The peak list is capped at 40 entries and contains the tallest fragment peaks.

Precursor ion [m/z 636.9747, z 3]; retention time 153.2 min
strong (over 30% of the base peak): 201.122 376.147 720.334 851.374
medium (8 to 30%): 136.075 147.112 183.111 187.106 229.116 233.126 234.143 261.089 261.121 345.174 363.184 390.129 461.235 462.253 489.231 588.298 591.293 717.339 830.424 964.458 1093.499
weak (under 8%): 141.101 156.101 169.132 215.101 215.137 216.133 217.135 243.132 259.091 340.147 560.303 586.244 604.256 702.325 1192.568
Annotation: 147.112 y1, 234.143 y2, 363.184 y3, 462.253 y4, 591.293 y5, 720.334 y6, 851.374 y7, 964.458 y8, 1093.499 y9, 1192.568 y10, 229.116 b2, 489.231 b4, 604.256 b5, 717.339 b6, 216.133 y2-H2O, 345.174 y3-H2O, 702.325 y6-H2O, 586.244 b5-H2O, 201.122 a2, 461.235 a4, 215.137 int. EL-CO, 233.126 int. PY-CO, 243.132 int. EL, 259.091 int. EE, 261.089 int. ME, 261.121 int. PY, 376.147 int. PYD, 390.129 int. MEE, 588.298 int. PYDIV, 136.075 immonium Y
Potential peptides:
1. DLPYDIVELMEEVESK (secure, 99%)
Modifications: none | Error: -2.7 ppm | Backbone bonds with an ion: 13 of 15 | Species: Sparus aurata | Residues whose order the peaks leave open: D1-L2, P3-Y4

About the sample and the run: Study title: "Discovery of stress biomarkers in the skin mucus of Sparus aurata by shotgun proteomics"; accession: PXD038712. organism=Sparus aurata. Conditions of this sample: material: skin mucus; treatment: hypoxia. The enzyme used for digestion was trypsin. Mass spectrometer: Q Exactive.